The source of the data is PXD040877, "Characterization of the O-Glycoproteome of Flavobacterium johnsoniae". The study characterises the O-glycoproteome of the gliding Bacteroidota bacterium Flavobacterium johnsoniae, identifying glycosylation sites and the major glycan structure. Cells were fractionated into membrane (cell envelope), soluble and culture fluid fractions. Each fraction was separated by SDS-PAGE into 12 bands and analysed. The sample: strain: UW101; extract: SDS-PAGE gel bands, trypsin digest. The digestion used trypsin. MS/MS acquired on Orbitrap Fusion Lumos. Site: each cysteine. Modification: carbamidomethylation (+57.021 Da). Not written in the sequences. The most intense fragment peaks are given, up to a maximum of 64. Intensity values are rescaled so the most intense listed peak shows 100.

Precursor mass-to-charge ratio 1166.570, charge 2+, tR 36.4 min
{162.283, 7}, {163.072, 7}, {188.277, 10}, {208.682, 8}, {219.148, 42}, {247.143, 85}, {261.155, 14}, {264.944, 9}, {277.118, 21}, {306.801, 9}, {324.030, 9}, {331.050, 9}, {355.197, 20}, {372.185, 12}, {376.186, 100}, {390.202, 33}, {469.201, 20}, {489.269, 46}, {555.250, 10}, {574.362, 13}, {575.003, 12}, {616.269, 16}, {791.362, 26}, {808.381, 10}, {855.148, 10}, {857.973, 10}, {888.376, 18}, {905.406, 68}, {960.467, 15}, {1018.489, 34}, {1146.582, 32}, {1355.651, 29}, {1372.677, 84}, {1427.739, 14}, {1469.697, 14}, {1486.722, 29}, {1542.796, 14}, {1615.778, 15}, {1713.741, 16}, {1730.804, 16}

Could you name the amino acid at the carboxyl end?
It is lysine (K).

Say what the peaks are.
y2 +NK (261.16) | y7 (791.36) | y8 +N (905.41) | y9 +I (1018.49) | y10 +K (1146.58) | y12 +PE (1372.68) | y13 +N (1486.72) | y14++ +E (808.38) | y15 +D (1730.80) | b2 +VF (247.14) | b3 +E (376.19) | b4 +L (489.27) | b8 (960.47) | b12 (1427.74) | y3-NH3 (372.19) | y8-NH3 (888.38) | y12-NH3 (1355.65) | y13-NH3 (1469.70) | a2 (219.15) | int. FE (277.12) | int. PEK (355.20) | int. FEL (390.20)

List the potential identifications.
VFELLDENPEKINSNSNQNK (99%)